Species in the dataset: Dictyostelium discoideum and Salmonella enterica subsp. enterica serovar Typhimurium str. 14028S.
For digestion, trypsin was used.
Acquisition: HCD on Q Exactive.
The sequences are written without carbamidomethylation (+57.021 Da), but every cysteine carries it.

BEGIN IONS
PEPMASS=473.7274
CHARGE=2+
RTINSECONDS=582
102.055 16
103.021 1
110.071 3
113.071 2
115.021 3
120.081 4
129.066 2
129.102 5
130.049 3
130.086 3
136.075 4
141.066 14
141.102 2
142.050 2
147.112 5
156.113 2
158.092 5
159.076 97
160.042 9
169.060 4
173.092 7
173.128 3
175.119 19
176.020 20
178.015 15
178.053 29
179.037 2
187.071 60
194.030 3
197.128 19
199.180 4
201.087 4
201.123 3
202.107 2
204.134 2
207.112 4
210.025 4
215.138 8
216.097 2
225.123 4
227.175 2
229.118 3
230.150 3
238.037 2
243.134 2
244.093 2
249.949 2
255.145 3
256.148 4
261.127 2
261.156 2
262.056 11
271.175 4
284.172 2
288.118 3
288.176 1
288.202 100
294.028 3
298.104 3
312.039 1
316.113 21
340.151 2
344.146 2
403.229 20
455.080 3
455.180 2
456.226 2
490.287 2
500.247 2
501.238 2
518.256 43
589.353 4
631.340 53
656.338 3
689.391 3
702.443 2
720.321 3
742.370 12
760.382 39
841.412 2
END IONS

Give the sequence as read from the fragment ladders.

In neutral form, the 2+ precursor at m/z 473.7274 has a mass of 945.440 Da.

y series | from C-terminus | start H2O + H+ (19.018):
y1 175.119: +156.101 = R
y2 288.202: +113.083 = L/I
y3 403.229: +115.027 = D
y4 518.256: +115.027 = D
y5 631.340: +113.084 = L/I
y6 760.382: +129.042 = E
Interval from the last y ion to the full peptide (MH+): 186.07 = maybe W, or A + D, or E + G; order not shown

The b ladder begins at 1.007 (a proton) and is read from the N-terminus:
b(n) 187.071: +186.064 = maybe W, or A + D, or E + G; order not shown
b(n) 316.113: +129.042 = E

Result: [186.064 Da]ELDDLR, incomplete where a mass is shown. I and L are not distinguished.

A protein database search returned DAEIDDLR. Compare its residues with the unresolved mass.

186.064: DA, 186.064 by calculation
Calculated mass 945.440 Da; observed 945.440 Da.

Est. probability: 99%
Peak identities: 175.119: y1, 288.202: y2, 403.229: y3, 518.256: y4, 631.340: y5, 760.382: y6, 187.071: b2, 316.113: b3, 158.092: y1-NH3, 271.175: y2-NH3, 500.247: y4-H2O, 742.370: y6-H2O, 169.060: b2-H2O, 298.104: b3-H2O, 159.076: a2, 288.118: a3, 173.092: AE-CO internal, 201.087: AE internal, 201.123: ID-CO internal, 215.138: EI-CO internal, 225.123: EI-H2O internal, 229.118: ID internal, 243.134: EI internal, 344.146: IDD internal, 102.055: imm(E)